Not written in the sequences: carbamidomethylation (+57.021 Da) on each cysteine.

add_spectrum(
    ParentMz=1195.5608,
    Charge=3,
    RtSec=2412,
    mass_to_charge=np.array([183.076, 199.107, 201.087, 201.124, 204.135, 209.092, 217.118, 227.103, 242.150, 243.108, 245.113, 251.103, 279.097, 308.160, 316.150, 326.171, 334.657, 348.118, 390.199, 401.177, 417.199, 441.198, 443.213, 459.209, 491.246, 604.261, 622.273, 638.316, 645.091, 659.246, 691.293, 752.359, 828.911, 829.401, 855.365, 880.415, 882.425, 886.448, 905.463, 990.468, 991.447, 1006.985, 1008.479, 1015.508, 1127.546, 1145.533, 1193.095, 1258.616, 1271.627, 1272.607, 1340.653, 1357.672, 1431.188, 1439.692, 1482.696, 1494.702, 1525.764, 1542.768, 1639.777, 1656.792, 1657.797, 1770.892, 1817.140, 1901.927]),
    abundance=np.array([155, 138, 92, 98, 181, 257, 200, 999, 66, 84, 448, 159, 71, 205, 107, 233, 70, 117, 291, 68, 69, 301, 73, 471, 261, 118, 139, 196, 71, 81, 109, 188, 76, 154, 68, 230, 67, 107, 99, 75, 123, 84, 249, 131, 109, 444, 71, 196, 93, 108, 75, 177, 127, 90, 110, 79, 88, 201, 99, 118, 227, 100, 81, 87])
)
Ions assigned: 204.135 y2 +GK, 390.199 y4 +GE, 491.246 y5 +T, 638.316 y6 +F, 752.359 y7 +N, 880.415 y8 +Q, 1008.479 y9 +Q, 1145.533 y10 +H, 1258.616 y11 +L, 1542.768 y14 +GQV, 828.911 y15++ +N, 1271.627 y23++, 245.113 b2 +(+42.01)-TT, 459.209 b4 +VD, 622.273 b5 +Y, 316.150 y3-NH3, 990.468 y9-H2O, 991.447 y9-NH3, 1340.653 y12-NH3, 1639.777 y15-NH3, 227.103 b2-H2O, 326.171 b3-H2O, 441.198 b4-H2O, 604.261 b5-H2O, 691.293 b6-H2O, 217.118 a2, 201.124 int(TV), 242.150 int(QI), 243.108 int(NQ), 251.103 int(YS), 279.097 int(DY), 401.177 int(SANQ)
Best match: (+42.01)-TTVDYSYGNSANQIQMLNGQVLHQQNFTGEGK
ID confidence: 90%
Mods: acetylation on the N-terminus
Calculated monoisotopic mass: 3583.6638 Da
Mass error: -0.9 ppm
Explained intensity: 65%
Cleavages seen: 15 of 31
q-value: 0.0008
Protein's organism: Flavobacterium johnsoniae
Observed mass: 3583.661 Da
Stretches of unproven order: T1-T2, V3-D4, S6-N9, S10-L17, G19-V21, G29-E30, G31-K32

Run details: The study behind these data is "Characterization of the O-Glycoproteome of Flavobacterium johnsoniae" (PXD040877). The sample was sourced from Flavobacterium johnsoniae UW101. Sample conditions: strain: UW101; extract: SDS-PAGE gel bands, trypsin digest. The enzyme used for digestion was trypsin. For these measurements the instrument was Orbitrap Fusion Lumos.